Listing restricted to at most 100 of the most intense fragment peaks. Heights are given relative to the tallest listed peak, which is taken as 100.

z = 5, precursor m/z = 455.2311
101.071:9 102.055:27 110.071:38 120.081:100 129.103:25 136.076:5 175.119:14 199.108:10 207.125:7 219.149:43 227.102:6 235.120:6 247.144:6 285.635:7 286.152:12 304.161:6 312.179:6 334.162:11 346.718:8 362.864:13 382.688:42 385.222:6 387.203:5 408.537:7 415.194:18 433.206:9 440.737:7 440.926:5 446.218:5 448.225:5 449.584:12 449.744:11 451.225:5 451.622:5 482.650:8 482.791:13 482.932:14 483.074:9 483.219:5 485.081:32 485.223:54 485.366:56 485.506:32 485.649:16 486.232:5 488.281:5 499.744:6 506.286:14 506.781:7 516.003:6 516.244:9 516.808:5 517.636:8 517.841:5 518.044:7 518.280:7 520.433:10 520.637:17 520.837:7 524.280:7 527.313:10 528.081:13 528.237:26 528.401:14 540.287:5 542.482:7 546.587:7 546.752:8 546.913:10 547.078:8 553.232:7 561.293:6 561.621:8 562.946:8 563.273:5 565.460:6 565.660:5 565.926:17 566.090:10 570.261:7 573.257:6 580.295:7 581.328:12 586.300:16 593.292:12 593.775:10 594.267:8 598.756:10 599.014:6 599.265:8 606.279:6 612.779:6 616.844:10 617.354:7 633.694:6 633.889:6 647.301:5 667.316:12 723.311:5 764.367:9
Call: REETGEEKQSSLEEISKHR
Confidence in the match: 0.90
Modified residues: none
Chemical formula: C92H154N30O37
Explained intensity: 18%
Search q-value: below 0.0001
Assignments:
immonium Q	101.071
immonium E	102.055
immonium H	110.071
y1	175.119
b2	286.152
y2	312.179
y6^2+	385.222
a3	387.203
b3	415.194
y7-18^2+	440.737
y7^2+	449.744
prec-18^5+	451.622
y8^2+	506.286
b4	516.244
y13^3+	524.280
y4	527.313
b5	573.257
y15^3+	586.300

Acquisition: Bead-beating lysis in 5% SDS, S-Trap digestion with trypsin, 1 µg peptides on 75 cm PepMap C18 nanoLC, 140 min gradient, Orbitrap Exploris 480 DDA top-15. Sample conditions: material: tempeh; extract: SDS lysate, S-Trap tryptic peptides. Cleaved with trypsin. Tandem mass spectra were obtained on Orbitrap Exploris 480 by means of HCD fragmentation.